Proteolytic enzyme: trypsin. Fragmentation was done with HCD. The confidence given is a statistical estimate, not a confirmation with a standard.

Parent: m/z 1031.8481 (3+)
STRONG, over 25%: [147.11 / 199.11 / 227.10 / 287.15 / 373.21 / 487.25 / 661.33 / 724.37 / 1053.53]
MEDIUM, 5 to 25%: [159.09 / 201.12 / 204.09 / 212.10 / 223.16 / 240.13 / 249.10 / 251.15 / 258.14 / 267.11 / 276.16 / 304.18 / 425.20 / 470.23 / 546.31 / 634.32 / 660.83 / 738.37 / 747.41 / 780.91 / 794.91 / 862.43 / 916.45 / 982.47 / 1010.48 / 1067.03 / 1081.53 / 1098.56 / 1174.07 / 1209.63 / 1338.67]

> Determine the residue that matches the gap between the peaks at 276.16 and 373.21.
Gap of 97.05 observed, consistent with residue mass 97.05 for proline (P).

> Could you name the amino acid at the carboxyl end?
Residue: lysine (K).

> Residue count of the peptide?
The peptide is 26 residues long.

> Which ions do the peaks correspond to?
- y1, 147.11
- y2, 276.16
- y3, 373.21
- y4, 487.25
- y5, 634.32
- y6, 747.41
- y7, 862.43
- b2, 304.18
- b4, 546.31
- b5, 661.33
- b8, 982.47
- b9, 1081.53
- b10, 1209.63
- b11, 1338.67
- b12++, 738.37
- b13++, 794.91
- b15++, 916.45
- b17++, 1010.48
- b18++, 1067.03
- b20++, 1174.07
- y2-H2O, 258.14
- y4-NH3, 470.23
- b2-NH3, 287.15
- b11-H2O++, 660.83
- a9, 1053.53
- int PE-CO, 199.11
- int NP, 212.10
- int HL-CO, 223.16
- int PE, 227.10
- int EH-H2O, 249.10
- int HL, 251.15
- int EH, 267.11

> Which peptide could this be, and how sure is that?
FRIEDSFSVKEHLQDMGLVDLFNPEK 99%

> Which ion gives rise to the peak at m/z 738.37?
The ion b12++ gives the peak at m/z 738.37; it corresponds to the first 12 residues (FRIEDSFSVKEH), charge 2+.

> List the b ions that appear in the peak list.
b2, b4, b5, b8, b9, b10, b11, b12, b13, b15, b17, b18 and b20.

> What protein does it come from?
Antithrombin-III (SERPINC1, A0A9L0S3J2), residues 417 to 442.

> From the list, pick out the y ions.
y1, y2, y3, y4, y5, y6 and y7.